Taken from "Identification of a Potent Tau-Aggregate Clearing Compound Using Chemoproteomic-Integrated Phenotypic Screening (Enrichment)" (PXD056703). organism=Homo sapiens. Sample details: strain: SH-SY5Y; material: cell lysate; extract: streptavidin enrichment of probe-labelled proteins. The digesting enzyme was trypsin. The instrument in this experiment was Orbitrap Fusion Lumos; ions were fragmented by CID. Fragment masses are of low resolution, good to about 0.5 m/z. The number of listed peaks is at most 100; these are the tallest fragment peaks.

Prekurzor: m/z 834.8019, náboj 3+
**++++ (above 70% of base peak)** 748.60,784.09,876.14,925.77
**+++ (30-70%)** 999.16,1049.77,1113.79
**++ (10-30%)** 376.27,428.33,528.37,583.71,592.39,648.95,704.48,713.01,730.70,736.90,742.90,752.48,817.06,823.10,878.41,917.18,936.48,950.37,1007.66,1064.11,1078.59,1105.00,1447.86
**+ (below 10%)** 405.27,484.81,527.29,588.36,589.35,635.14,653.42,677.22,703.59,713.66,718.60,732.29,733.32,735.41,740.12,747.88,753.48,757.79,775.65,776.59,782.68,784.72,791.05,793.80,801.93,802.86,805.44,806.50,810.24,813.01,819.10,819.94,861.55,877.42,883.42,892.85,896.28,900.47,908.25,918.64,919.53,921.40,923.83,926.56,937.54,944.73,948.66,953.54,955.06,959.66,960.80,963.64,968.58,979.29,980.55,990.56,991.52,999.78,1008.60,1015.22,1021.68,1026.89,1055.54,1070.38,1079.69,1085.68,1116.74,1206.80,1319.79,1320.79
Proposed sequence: IYQTFVALAAQLQSIHENVK(tmt) (99%)
Modifications: a TMT 6/10/11-plex tag on K20 | Molecular formula: C112[13C]4H185N28[15N]O32 | Calculated monoisotopic mass: 2501.3845 Da | Intensity explained: 63% | Protein: Nucleoporin p58/p45 (NUP58, Q9BVL2) | Precursor neutral mass: 2501.384 Da | Order not shown by the fragments: I1-Y2, A7-L8, E17-V19
Annotation: y1 at 376.27, y5++ at 428.33, y6 at 968.58, y6++ at 484.81, y7++ at 528.37, y8++ at 592.39, y9++ at 648.95, y10++ at 713.01, y11++ at 748.60, y12++ at 784.09, y14++ at 876.14, y15++ at 925.77, y16++ at 999.16, y17++ at 1049.77, y18++ at 1113.79, y18+++ at 742.90, b3 at 405.27, b5 at 653.42, b6 at 752.48, b8 at 936.48, b9 at 1007.66, b10 at 1078.59, b12 at 1319.79, b13 at 1447.86, b16++ at 892.85, b19++ at 1064.11, b6-NH3 at 735.41, b7-H2O at 805.44, b7-NH3 at 806.50, b8-NH3 at 919.53, b6 M+1 at 753.48, b8 M+1 at 937.54, b9 M+1 at 1008.60, b10 M+1 at 1079.69, b12 M+1 at 1320.79